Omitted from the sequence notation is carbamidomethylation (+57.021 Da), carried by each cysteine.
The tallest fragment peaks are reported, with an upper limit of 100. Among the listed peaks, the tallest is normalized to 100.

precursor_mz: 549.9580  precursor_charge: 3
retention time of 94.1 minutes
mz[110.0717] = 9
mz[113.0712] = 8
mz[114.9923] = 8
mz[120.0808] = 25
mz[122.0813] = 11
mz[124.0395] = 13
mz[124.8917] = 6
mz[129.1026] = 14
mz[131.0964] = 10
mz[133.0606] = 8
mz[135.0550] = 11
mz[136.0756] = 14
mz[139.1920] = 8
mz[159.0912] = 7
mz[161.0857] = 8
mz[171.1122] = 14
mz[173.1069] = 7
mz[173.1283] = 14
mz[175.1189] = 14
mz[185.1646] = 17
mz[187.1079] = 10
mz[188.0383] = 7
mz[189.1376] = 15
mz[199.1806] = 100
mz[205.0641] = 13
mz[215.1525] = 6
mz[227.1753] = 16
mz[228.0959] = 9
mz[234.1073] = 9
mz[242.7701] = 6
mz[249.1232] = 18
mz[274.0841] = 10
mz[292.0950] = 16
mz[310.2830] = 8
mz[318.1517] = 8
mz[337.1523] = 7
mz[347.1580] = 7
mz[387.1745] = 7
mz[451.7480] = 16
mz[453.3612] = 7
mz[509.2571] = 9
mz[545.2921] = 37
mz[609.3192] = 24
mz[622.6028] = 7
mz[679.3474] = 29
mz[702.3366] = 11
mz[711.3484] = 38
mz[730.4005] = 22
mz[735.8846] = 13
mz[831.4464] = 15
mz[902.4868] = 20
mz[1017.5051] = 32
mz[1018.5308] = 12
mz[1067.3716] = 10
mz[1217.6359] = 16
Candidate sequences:
1. IIGM(ox)SIDATGKPCLR (confidence 99%)
Mods: oxidation on M4 | Elemental formula: C69H122N20O22S2 | Monoisotopic mass: 1646.8484 Da | Mass error: +2.3 ppm | Share of listed intensity explained: 55% | From protein: Glycine cleavage system P protein (LOC112293875, A9RLL8) | Organism: Physcomitrium patens | Residues the ladder does not order: G3-M4, S5-I6, G10-K11, P12-L14
Matched peaks: 175.1189 y1 +R, 545.2921 y4 +PCL, 730.4005 y6 +GK, 831.4464 y7 +T, 902.4868 y8 +A, 451.7480 y8++, 1017.5051 y9 +D, 509.2571 y9++, 1217.6359 y11 +SI, 609.3192 y11++, 711.3484 y13++ +GM(ox), 227.1753 b2 +II, 679.3474 y13-CH4SO++, 702.3366 y13-H2O++, 199.1806 a2, 171.1122 int IG, 205.0641 int GM(ox), 274.0841 int GM(ox)S-H2O, 292.0950 int GM(ox)S

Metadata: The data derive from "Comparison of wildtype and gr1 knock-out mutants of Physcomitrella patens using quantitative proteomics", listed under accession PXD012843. Taxon: Physcomitrium patens. For digestion, trypsin was used. Precursors were fragmented using HCD; instrument: Q Exactive.